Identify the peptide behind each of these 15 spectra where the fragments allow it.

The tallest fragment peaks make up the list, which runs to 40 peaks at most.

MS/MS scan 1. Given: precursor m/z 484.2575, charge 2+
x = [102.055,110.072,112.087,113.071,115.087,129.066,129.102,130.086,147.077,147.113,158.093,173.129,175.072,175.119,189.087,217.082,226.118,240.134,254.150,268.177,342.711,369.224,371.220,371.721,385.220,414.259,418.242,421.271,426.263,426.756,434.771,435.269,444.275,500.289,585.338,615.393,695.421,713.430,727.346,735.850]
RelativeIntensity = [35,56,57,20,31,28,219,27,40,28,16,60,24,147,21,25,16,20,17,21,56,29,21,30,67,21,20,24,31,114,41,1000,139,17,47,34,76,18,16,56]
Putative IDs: unassigned

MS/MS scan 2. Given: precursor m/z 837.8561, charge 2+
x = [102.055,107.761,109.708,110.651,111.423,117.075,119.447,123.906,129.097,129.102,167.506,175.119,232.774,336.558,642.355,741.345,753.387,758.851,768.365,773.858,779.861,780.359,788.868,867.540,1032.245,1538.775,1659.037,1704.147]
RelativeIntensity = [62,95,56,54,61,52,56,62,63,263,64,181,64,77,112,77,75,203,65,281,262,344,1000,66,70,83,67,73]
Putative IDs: none found

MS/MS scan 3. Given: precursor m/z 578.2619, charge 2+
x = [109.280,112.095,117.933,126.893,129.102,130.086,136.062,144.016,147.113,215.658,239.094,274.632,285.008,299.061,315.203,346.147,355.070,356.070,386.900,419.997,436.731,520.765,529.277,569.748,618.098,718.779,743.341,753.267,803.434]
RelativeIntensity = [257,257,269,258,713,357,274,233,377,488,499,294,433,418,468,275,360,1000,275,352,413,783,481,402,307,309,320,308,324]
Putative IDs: not identified

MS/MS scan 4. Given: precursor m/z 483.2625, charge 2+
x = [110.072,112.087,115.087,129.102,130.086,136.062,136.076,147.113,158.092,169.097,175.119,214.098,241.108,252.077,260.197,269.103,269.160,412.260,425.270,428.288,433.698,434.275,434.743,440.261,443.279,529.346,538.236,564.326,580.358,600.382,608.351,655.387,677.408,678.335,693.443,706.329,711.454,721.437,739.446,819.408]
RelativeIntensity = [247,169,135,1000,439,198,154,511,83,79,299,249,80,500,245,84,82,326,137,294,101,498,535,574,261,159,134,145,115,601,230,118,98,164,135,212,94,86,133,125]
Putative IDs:
1. RLSAT(ph)PLK (confidence 0.65)
2. RLS(ph)ATPLK (confidence 0.25)
3. LRT(ph)SPALK (confidence 0.10)
Assigned peaks under the best match: 147.113 y1, 260.197 y2, 706.329 b6, 819.408 b7, 129.102 y1-H2O, 130.086 y1-NH3, 678.335 y6-H2O, 711.454 y7-H3PO4, 608.351 b6-H3PO4, 721.437 b7-H3PO4, 434.275 p-H3PO4^2, 112.087 immonium R-NH3

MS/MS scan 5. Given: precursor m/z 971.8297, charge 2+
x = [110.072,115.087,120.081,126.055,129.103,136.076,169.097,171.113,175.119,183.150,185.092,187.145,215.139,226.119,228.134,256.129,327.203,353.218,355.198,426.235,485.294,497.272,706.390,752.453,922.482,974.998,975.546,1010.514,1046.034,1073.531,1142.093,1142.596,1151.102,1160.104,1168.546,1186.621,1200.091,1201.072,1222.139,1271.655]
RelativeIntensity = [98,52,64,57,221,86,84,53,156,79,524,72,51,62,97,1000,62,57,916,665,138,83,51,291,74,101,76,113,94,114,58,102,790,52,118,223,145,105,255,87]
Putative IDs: no confident match

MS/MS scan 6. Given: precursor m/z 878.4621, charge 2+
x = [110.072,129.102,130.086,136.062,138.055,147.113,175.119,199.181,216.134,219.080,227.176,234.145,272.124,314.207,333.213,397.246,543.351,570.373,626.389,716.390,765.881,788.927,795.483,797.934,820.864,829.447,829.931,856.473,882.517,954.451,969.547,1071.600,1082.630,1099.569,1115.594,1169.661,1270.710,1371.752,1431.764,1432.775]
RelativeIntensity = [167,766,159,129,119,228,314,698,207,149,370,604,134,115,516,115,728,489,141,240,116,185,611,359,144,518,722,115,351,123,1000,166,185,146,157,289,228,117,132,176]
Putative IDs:
1. IISTTASKTET(ph)PIVSK (confidence 0.90)
2. IISTTASKT(ph)ETPIVSK (confidence 0.05)
The peaks do not settle the modification site.
Backbone bonds with an ion: 7 of 15
Order not shown by the fragments: T4-K8, T9-T11, P12-I13
Assigned peaks under the best match: 147.113 y1, 234.145 y2, 333.213 y3, 543.351 y5, 954.451 y8, 227.176 b2, 314.207 b3, 129.102 y1-H2O, 130.086 y1-NH3, 216.134 y2-H2O, 626.389 y6-H3PO4, 856.473 y8-H3PO4, 1071.600 y10-H3PO4, 1431.764 y14-H3PO4, 716.390 y14-H3PO4^2, 397.246 b4-H2O, 1115.594 b11-H3PO4, 199.181 a2, 1432.775 y14-H3PO4 M+1

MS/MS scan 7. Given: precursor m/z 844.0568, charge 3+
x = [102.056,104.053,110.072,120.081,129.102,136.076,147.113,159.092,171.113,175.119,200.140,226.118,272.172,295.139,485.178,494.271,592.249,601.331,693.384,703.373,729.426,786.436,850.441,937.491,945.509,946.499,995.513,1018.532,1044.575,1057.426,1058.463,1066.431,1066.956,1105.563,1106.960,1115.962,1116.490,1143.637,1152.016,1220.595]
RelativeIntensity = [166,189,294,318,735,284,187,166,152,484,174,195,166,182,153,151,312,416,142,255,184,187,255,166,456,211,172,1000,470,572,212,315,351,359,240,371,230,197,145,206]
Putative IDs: no peptide assigned

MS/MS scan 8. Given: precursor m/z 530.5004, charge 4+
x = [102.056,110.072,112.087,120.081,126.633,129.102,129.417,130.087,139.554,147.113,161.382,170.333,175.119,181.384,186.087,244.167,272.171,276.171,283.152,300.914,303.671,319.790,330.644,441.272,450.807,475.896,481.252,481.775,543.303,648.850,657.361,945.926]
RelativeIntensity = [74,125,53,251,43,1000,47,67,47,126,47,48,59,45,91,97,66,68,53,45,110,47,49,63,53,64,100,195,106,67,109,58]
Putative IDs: not identified

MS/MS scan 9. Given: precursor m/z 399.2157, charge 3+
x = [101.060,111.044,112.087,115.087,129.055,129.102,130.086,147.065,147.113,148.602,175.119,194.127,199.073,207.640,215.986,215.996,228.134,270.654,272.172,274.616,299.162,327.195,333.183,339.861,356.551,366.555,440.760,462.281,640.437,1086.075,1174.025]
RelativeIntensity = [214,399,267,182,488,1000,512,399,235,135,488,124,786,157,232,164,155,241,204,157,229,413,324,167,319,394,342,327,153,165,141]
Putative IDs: unknown

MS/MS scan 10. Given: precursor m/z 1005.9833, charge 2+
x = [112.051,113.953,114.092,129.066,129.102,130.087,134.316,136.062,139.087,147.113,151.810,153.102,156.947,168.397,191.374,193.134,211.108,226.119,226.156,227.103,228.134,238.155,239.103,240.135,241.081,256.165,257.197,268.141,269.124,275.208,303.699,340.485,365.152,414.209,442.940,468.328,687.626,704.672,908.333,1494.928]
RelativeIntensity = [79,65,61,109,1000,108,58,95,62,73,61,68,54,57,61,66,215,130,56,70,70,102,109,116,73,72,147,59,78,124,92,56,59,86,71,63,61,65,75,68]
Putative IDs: not identified

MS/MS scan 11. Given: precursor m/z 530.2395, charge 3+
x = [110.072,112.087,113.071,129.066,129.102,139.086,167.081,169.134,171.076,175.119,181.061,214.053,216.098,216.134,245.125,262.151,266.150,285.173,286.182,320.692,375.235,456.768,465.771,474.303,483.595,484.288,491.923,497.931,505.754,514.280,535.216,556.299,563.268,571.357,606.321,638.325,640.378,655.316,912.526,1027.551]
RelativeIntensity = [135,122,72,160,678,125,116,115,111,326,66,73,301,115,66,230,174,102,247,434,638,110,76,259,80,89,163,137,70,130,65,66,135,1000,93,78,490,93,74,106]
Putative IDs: no peptide assigned

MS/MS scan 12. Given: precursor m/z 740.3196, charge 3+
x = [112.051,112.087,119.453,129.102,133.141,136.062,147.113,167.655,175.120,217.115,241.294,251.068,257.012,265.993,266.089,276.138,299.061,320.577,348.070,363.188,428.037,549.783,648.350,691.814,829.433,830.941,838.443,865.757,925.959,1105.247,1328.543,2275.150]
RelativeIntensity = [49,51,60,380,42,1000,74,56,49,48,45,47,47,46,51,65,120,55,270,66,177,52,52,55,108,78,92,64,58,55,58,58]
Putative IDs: none found

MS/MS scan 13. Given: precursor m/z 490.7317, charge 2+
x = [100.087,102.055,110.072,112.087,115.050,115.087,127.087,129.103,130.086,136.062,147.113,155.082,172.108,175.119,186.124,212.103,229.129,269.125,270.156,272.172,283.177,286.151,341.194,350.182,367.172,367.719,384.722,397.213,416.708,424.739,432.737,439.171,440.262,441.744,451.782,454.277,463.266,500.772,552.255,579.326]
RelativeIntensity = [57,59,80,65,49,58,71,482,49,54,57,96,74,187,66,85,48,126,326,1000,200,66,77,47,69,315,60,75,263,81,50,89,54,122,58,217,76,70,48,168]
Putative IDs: none found

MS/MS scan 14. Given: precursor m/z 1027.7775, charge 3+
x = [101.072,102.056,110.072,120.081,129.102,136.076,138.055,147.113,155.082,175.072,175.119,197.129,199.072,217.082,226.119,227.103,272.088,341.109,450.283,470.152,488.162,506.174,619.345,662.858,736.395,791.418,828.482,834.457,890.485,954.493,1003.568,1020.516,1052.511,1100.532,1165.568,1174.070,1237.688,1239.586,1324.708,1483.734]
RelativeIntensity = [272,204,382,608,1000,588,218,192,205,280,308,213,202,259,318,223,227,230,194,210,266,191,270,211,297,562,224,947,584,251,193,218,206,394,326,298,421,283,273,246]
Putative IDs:
1. DSSSEMFC(cam)DQEPVFSPHLVSQGS(ph)FRK (confidence 0.65)
2. DSSSEMFC(cam)DQEPVFSPHLVS(ph)QGSFRK (confidence 0.30)
The peaks do not settle the modification site.
Assigned peaks under the best match: 147.113 y1, 450.283 y3, 506.174 b5, 129.102 y1-H2O, 791.418 y7-H3PO4, 890.485 y8-H3PO4, 1003.568 y9-H3PO4, 1237.688 y11-H3PO4, 619.345 y11-H3PO4^2, 1324.708 y12-H3PO4, 662.858 y12-H3PO4^2, 736.395 y13-H3PO4^2, 834.457 y15-H3PO4^2, 1020.516 y18-H3PO4^2, 1100.532 y19-H3PO4^2, 1174.070 y20-H3PO4^2, 1239.586 y21-H3PO4^2, 272.088 b3-H2O, 488.162 b5-H2O, 175.072 a2, 197.129 int PV, 199.072 int SE-H2O, 217.082 int SE, 227.103 int EP, 101.072 immonium Q, 102.056 immonium E, 110.072 immonium H, 120.081 immonium F

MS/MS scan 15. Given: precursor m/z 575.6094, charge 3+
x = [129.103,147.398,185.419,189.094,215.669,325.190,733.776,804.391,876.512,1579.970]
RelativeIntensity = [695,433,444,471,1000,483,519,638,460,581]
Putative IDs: none found

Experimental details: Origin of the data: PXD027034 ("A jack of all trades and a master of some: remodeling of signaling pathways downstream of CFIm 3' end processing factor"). Organism of origin: Homo sapiens. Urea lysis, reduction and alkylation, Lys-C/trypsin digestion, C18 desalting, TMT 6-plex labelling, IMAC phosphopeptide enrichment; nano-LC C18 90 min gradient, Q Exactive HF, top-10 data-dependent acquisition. Measurements were performed with Q Exactive HF as the instrument.